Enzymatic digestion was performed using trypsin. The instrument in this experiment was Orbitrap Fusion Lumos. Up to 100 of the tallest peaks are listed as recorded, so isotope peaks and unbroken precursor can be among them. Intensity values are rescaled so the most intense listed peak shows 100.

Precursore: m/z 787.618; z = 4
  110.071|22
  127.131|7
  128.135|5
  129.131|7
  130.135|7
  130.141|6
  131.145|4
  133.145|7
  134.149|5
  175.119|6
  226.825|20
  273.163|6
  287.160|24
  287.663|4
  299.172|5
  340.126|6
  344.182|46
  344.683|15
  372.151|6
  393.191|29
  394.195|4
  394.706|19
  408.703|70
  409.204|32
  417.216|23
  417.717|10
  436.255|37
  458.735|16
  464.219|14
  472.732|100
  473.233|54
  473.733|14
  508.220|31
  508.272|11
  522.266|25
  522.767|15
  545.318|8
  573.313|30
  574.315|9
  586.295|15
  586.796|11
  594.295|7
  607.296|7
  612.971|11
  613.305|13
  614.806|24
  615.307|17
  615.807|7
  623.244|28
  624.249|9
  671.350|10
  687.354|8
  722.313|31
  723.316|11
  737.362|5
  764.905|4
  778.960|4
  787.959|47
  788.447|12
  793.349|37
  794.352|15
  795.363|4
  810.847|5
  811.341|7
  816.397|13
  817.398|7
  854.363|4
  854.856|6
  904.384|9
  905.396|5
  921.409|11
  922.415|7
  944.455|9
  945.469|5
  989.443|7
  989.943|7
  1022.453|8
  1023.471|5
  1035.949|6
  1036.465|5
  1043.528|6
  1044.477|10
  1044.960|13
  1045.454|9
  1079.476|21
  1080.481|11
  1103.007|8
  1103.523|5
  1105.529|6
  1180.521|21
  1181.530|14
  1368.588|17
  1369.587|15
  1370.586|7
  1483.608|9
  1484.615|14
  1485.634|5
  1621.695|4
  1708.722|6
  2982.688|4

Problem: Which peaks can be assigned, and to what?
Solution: 110.071 = H immonium | 127.131 = tag reporter | 128.135 = tag reporter | 129.131 = tag reporter | 130.135 = tag reporter | 130.141 = tag reporter | 131.145 = tag reporter | 133.145 = tag reporter | 134.149 = tag reporter | 175.119 = y1 | 287.160 = b2^2+ | 287.663 = b2^2+ isotope | 299.172 = int(QGL) | 340.126 = int(SHD) | 344.182 = b3^2+ | 344.683 = b3^2+ isotope | 372.151 = int(NEQ) | 393.191 = y3 | 394.195 = y3 isotope | 408.703 = b4^2+ | 409.204 = b4^2+ isotope | 436.255 = b1 | 464.219 = b5-NH3^2+ | 472.732 = b5^2+ | 473.233 = b5^2+ isotope | 473.733 = b5^2+ 2nd isotope | 508.220 = y4 | 522.266 = b6^2+ | 522.767 = b6^2+ isotope | 545.318 = a2 | 573.313 = b2 | 574.315 = b2 isotope | 586.295 = b7^2+ | 586.796 = b7^2+ isotope | 612.971 = b14^3+ | 613.305 = b14^3+ isotope | 614.806 = b8^2+ | 615.307 = b8^2+ isotope | 615.807 = b8^2+ 2nd isotope | 623.244 = y5 | 624.249 = y5 isotope | 671.350 = b9^2+ | 687.354 = b3 | 722.313 = y6 | 723.316 = y6 isotope | 793.349 = y7 | 794.352 = y7 isotope | 795.363 = y7 2nd isotope | 810.847 = y15^2+ | 816.397 = b4 | 817.398 = b4 isotope | 854.363 = y16^2+ | 904.384 = y8-NH3 | 921.409 = y8 | 922.415 = y8 isotope | 944.455 = b5 | 1022.453 = y9 | 1043.528 = b6 | 1079.476 = y10 | 1080.481 = y10 isotope | 1180.521 = y11 | 1181.530 = y11 isotope | 1368.588 = y13 | 1369.587 = y13 isotope | 1370.586 = y13 2nd isotope | 1483.608 = y14 | 1484.615 = y14 isotope

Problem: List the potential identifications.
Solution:
* [TMTpro]-MHNEQVQGLVSHDGMTGTQAVDDMSR, probability 99%

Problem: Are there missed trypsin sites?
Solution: Zero.

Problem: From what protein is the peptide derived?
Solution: NADH-quinone oxidoreductase subunit B (nuoB, Q6MIR4), residues 1 to 26.

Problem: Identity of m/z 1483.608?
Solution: m/z 1483.608 is identified as y14, representing the last 14 residues (DGMTGTQAVDDMSR), charge 1+.